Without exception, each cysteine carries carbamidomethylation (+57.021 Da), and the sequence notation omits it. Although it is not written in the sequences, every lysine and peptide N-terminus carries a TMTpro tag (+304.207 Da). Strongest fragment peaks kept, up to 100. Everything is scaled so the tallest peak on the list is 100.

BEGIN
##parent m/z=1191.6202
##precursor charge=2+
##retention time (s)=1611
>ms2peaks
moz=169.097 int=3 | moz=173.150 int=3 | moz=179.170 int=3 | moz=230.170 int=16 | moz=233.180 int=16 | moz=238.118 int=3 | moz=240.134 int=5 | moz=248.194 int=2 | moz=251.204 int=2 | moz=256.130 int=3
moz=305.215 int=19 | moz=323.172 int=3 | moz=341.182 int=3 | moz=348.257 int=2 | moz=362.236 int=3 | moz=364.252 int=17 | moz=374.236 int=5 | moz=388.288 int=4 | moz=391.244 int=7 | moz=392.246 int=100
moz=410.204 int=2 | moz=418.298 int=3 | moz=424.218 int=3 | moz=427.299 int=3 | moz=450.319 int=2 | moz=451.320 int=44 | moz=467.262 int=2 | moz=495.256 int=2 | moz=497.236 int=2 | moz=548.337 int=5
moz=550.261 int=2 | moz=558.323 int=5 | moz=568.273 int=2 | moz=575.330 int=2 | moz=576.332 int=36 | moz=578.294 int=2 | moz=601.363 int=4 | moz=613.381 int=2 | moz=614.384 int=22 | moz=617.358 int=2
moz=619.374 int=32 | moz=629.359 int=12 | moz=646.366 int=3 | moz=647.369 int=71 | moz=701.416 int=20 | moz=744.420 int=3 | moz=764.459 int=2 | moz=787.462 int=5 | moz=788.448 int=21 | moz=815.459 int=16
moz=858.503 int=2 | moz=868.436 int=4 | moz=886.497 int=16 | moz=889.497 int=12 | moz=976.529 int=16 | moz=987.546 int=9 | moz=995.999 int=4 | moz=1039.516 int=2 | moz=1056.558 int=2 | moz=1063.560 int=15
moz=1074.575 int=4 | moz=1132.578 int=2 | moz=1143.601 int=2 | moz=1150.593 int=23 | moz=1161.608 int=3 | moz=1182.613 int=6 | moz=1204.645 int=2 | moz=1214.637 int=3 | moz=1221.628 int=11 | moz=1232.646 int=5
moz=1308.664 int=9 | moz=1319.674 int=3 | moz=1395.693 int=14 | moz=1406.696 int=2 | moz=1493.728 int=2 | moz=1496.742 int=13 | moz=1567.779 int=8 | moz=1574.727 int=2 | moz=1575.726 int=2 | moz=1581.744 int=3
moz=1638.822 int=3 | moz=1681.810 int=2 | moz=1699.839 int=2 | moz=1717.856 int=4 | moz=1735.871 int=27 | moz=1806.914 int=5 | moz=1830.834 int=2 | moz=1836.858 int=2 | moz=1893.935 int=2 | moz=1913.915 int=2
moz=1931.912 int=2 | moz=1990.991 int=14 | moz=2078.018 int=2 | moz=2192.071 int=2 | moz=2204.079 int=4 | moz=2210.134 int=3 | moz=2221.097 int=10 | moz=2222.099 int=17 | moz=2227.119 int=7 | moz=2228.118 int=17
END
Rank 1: SPSAPAATSSASSSTSSYK
Estimated confidence: 0.99
PTMs: only the fixed ones
Theoretical neutral mass: 2381.2207 Da
Precursor error: +2.1 ppm
Explained intensity: 80%
Bond coverage: 18 of 18
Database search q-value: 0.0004
Order not shown by the fragments: none
Explained peaks:
169.097  AP internal
238.118  PSA-H2O internal
240.134  APA internal
256.130  PSA internal
305.215  tag ion
341.182  PAAT internal
364.252  a1
392.246  b1
424.218  PSAPA internal
451.320  y1
495.256  PSAPAA internal
548.337  a3
558.323  b3-H2O
576.332  b3
614.384  y2
619.374  a4
629.359  b4-H2O
647.369  b4
701.416  y3
744.420  b5
787.462  a6
788.448  y4
815.459  b6
858.503  a7
868.436  y15^2
886.497  b7
889.497  y5
976.529  y6
987.546  b8
995.999  y18^2
1056.558  b9-H2O
1063.560  y7
1074.575  b9
1132.578  y8-H2O
1143.601  b10-H2O
1150.593  y8
1161.608  b10
1182.613  parent-H2O^2
1204.645  a11
1214.637  b11-H2O
1221.628  y9
1232.646  b11
1308.664  y10
1319.674  b12
1395.693  y11
1496.742  y12
1567.779  y13
1638.822  y14
1681.810  b16
1717.856  y15-H2O
1735.871  y15
1806.914  y16
1893.935  y17
1913.915  b18-H2O
1931.912  b18
1990.991  y18

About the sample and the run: The sample was obtained from Homo sapiens. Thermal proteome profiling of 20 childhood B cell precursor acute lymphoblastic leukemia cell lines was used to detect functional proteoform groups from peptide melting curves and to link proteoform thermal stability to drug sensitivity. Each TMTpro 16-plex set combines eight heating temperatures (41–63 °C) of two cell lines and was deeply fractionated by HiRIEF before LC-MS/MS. Recorded for this sample: material: cells; health: childhood B cell precursor acute lymphoblastic leukemia; extract: soluble protein after heat treatment; fraction: 56. Protease used: trypsin. The measurements used Q Exactive HF as the mass spectrometer and HCD for fragmentation.